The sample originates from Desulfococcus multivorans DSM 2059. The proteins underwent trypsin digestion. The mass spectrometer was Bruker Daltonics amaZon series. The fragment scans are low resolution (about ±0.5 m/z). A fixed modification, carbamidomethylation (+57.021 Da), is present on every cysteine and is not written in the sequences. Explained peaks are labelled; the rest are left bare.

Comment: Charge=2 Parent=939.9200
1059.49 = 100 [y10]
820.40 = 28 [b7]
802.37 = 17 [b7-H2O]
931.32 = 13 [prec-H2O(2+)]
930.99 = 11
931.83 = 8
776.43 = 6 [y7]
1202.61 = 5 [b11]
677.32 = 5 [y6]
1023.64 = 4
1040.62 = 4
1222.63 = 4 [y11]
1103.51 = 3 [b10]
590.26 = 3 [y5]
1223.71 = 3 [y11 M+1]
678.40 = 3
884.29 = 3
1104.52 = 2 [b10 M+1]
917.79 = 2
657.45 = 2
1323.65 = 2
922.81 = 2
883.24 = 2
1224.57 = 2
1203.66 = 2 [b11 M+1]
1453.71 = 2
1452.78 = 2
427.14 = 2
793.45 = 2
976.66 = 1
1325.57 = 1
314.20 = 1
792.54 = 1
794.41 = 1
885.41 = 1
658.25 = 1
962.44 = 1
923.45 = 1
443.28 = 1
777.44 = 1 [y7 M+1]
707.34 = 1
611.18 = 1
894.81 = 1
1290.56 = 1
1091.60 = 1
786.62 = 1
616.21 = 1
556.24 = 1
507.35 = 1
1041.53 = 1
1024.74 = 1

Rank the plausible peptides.
IPTDETYPGEVSCTGPR
ID confidence: 99%

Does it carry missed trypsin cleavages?
Zero missed sites.

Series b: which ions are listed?
b7, b10 and b11.

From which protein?
NAD-dependent epimerase/dehydratase (dsmv_0742, S7TFN2), residues 187 to 203.